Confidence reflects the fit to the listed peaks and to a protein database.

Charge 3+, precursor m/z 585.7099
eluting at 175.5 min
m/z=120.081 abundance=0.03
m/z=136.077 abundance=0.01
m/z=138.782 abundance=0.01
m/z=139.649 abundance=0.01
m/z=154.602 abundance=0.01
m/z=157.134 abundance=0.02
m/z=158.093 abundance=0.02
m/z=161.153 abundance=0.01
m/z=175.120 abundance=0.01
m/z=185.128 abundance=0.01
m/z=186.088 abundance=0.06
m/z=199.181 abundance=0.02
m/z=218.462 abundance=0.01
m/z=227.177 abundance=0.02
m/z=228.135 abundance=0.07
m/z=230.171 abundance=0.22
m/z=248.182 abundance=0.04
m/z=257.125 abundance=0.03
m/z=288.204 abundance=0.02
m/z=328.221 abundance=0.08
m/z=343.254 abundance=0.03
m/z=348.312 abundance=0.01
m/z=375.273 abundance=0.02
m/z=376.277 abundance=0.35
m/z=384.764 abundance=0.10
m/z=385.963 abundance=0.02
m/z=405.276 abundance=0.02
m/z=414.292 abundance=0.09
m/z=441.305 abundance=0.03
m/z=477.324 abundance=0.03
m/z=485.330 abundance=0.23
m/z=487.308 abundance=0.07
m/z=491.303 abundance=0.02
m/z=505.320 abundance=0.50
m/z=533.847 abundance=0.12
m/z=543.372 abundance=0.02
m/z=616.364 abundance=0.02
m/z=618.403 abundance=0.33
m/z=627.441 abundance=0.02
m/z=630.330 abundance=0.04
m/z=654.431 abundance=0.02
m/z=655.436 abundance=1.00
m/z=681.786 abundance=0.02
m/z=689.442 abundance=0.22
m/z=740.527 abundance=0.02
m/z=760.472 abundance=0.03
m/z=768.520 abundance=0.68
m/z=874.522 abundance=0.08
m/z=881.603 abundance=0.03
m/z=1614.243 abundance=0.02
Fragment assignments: 376.277 [y1+ +K[TMT6plex]] | 505.320 [y2+ +Q[Deamidated]] | 618.403 [y3+ +I] | 689.442 [y4+ +A] | 760.472 [y5+ +A] | 874.522 [y6+ +N] | 343.254 [b1+ +[TMT6plex]-L] | 414.292 [b2+ +A] | 485.330 [b3+ +A] | 655.436 [b5+ +VA] | 768.520 [b6+ +L] | 881.603 [b7+ +I] | 487.308 [y2-H2O+] | 627.441 [a5+] | 740.527 [a6+] | 157.134 [internal AL-CO] | 158.093 [internal NA-CO] | 185.128 [internal AL] | 186.088 [internal NA] | 199.181 [internal LI-CO] | 227.177 [internal LI] | 228.135 [internal IN] | 257.125 [internal NAA] | 230.171 [cleaved tag]
Possible sequences:
#1 [TMT6plex]-LAAVALINAAIQ[Deamidated]K[TMT6plex] 99%
Mods: a TMT 6/10/11-plex tag on the N-terminus, deamidation on Q12 and a TMT 6/10/11-plex tag on K13 | Formula: C75[13C]8H145N17[15N]2O21 | Share of listed intensity explained: 85% | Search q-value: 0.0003

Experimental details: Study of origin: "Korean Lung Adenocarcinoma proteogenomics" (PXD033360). This one is from Homo sapiens. Conditions of this sample: material: lung tissue; clinical group: never-smoker lung adenocarcinoma without EGFR or ALK alteration; extract: tryptic peptides, high-pH reversed-phase fraction, global proteome; fraction: 7. Digested with trypsin. Setup: Q Exactive, HCD.